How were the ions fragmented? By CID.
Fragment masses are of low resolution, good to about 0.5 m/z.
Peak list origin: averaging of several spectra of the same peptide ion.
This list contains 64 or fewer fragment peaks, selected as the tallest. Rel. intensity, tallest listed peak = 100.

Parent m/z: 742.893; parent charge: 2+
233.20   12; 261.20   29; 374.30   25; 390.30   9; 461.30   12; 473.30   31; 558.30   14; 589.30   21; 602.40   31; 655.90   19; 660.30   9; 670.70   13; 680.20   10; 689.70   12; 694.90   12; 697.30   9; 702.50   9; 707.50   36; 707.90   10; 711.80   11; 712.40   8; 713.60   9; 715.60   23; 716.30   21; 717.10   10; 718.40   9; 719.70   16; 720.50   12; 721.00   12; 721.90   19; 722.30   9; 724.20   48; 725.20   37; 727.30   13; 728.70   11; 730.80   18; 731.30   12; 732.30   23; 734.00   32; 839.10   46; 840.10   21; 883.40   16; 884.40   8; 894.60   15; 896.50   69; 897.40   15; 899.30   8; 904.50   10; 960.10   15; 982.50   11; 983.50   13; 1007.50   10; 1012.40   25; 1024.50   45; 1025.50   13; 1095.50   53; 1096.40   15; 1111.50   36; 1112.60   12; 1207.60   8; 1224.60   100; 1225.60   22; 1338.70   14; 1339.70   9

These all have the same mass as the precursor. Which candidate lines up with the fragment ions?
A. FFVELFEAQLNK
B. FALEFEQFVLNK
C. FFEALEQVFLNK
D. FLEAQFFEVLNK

Answer: D

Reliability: secure
Fragment assignments:
m/z 233.20: a2
m/z 261.20: b2 or y2
m/z 374.30: y3
m/z 390.30: b3
m/z 461.30: b4
m/z 473.30: y4
m/z 589.30: b5
m/z 602.40: y5
m/z 718.40: b6-H2O
m/z 734.00: precursor-H2O²⁺
m/z 883.40: b7
m/z 884.40: b7 M+1
m/z 896.50: y7
m/z 897.40: y7 M+1
m/z 1007.50: y8-NH3
m/z 1012.40: b8
m/z 1024.50: y8
m/z 1025.50: y8 M+1
m/z 1095.50: y9
m/z 1096.40: y9 M+1
m/z 1111.50: b9
m/z 1112.60: b9 M+1
m/z 1207.60: b10-NH3 or y10-NH3
m/z 1224.60: y10
m/z 1225.60: y10 M+1
m/z 1338.70: b11
m/z 1339.70: b11 M+1